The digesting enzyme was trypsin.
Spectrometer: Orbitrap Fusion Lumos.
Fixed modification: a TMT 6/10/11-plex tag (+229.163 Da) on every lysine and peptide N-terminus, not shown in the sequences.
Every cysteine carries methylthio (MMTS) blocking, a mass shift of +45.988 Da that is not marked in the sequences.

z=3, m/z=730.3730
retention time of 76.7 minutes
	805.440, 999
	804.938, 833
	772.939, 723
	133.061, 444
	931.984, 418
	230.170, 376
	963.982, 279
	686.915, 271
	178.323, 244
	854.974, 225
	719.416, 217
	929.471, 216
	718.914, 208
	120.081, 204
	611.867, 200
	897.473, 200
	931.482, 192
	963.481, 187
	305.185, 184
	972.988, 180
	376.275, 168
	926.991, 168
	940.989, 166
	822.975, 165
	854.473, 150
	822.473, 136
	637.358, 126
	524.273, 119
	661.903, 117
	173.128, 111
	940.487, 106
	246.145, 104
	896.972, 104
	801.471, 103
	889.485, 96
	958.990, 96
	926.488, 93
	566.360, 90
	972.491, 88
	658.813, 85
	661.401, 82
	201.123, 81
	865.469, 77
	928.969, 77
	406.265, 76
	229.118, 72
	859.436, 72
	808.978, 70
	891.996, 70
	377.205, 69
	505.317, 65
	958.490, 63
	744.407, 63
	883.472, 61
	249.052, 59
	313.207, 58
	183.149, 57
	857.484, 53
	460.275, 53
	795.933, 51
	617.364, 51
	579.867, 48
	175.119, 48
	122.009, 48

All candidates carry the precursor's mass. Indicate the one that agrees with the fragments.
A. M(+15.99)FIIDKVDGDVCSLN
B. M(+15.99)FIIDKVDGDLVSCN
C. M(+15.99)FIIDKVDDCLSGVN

M(+15.99)FIIDKVDGDVCSLN, choice A.

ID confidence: 99%
Peak identities: 133.061 y1, 246.145 y2, 377.205 b1, 524.273 b2, 637.358 b3, 865.469 b5, 611.867 b6++, 661.401 b7++, 718.914 b8++, 804.938 b10++, 854.473 b11++, 928.969 b12++, 972.491 b13++, 229.118 y2-NH3, 460.275 b2-CH4SO, 801.471 b5-CH4SO, 795.933 b10-H2O++, 963.481 b13-H2O++, 963.982 b13-NH3++, 120.081 imm. F, 230.170 whole tag, 661.903 b7++ M+1, 719.416 b8++ M+1, 805.440 b10++ M+1, 854.974 b11++ M+1, 972.988 b13++ M+1